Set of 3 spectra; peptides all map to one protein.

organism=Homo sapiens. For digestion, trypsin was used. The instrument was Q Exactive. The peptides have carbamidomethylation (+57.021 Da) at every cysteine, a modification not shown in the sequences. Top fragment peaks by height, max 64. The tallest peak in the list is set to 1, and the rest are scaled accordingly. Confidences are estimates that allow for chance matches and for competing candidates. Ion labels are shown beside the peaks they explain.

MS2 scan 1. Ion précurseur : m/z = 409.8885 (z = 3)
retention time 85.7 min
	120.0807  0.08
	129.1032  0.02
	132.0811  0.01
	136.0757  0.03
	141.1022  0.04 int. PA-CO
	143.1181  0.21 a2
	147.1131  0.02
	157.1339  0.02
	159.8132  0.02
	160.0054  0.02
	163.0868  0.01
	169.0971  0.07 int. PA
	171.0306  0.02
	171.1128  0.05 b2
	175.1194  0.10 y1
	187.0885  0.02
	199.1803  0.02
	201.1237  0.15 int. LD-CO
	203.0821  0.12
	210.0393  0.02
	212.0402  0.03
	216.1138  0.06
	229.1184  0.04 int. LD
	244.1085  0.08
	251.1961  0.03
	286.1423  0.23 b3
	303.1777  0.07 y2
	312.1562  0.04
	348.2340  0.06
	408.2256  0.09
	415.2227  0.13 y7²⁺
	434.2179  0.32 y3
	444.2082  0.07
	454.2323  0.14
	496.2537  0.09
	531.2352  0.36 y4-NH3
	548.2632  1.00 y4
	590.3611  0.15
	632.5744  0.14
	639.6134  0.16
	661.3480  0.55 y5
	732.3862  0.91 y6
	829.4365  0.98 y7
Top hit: GLDLPALNMQR
Chance of being right: 99%

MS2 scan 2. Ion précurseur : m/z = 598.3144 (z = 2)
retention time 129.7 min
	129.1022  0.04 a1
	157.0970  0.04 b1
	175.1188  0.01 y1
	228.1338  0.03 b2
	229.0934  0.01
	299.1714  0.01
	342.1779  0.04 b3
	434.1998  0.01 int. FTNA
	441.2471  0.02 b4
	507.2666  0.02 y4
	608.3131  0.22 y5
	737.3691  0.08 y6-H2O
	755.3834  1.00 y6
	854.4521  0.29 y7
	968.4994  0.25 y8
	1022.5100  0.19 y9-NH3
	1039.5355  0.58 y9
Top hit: [Carbamyl]-IANVFTNAFR
Chance of being right: 85%
Competing matches: anything else (confidence 15%)

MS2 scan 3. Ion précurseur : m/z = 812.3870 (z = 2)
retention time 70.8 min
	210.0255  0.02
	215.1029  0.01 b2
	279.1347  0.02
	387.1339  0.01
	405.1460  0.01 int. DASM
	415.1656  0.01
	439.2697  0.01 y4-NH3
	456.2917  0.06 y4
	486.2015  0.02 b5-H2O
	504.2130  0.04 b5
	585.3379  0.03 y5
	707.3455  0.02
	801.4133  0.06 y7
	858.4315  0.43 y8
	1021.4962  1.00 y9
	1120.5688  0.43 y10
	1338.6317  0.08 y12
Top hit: VDASMVYGSEEPLAR
Chance of being right: 99%

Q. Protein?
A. Myeloperoxidase (MPO, P05164).

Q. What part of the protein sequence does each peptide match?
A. VDASMVYGSEEPLAR (337-351), IANVFTNAFR (490-499), GLDLPALNMQR (580-590).

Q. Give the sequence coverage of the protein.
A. The peptides include 36 of the 745 residues of the protein (5%).